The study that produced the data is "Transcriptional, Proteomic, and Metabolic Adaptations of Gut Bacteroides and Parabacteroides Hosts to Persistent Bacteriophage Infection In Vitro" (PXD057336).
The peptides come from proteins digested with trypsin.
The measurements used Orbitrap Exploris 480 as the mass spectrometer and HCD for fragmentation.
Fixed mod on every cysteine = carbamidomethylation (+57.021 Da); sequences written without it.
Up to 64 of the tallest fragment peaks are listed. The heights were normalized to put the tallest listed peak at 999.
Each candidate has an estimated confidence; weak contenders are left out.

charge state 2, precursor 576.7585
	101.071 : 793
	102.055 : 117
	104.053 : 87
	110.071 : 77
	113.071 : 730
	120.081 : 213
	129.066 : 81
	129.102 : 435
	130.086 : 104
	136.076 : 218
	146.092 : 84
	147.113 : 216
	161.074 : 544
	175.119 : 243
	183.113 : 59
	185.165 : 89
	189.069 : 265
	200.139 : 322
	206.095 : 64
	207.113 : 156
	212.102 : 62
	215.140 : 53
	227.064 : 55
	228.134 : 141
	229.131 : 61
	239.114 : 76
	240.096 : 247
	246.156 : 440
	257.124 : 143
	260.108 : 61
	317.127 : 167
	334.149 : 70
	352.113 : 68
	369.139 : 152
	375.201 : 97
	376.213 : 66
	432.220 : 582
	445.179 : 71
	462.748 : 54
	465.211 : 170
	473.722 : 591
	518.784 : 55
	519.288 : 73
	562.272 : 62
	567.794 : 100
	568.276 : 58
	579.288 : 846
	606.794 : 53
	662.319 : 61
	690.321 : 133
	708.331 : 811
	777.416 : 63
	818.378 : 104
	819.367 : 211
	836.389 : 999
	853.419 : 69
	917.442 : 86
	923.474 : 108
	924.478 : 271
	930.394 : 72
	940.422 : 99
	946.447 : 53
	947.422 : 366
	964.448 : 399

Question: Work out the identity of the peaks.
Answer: y1 175.119 | y2 246.156 | y3 375.201 | y4 432.220 | y5 579.288 | y6 708.331 | y7 836.389 | y8 964.448 | b2 189.069 | b3 317.127 | y2-NH3 229.131 | y6-H2O 690.321 | y7-H2O 818.378 | y7-NH3 819.367 | y8-NH3 947.422 | y8-H2O 2+ 473.722 | a2 161.074 | internal QQ 257.124 | internal MQ 260.108 | imm Q 101.071 | imm E 102.055 | imm M 104.053 | imm F 120.081

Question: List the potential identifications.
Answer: GMQQEFGEAR
Match confidence: very high